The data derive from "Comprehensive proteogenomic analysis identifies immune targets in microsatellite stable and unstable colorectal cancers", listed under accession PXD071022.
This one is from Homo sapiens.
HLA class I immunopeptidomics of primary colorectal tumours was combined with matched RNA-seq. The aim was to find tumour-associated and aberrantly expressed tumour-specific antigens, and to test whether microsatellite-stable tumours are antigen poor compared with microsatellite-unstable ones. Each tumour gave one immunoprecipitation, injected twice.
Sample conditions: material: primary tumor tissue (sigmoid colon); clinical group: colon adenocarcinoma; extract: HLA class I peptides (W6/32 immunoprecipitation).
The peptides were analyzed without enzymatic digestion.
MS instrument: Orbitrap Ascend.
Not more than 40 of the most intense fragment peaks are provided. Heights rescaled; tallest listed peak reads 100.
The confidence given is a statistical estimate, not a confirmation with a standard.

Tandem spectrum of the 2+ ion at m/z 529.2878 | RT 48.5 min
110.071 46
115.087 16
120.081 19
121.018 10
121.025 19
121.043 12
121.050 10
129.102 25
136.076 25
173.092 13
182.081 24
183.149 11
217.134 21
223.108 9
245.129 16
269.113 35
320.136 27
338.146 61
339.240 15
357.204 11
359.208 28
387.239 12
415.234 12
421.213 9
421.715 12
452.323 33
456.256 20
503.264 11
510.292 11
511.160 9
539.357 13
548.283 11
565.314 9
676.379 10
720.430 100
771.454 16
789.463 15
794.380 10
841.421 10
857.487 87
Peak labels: 110.071 H immonium; 136.076 Y immonium; 173.092 a2; 182.081 y1; 269.113 y2; 320.136 b3-H2O; 338.146 b3; 339.240 internal-PIK; 452.323 internal-PIKI; 510.292 y4; 539.357 internal-PIKIS; 548.283 b5; 676.379 b6; 720.430 y6; 771.454 b7-H2O; 789.463 b7; 857.487 y7
First choice: AEHPIKISY
Match confidence: 99%
Calculated mass: 1056.5604 Da | Mass error: +0.6 ppm | Bond coverage: 6 of 8 | From protein: Protein-glutamine gamma-glutamyltransferase E (TGM3, Q08188) | Neutral mass: 1056.561 Da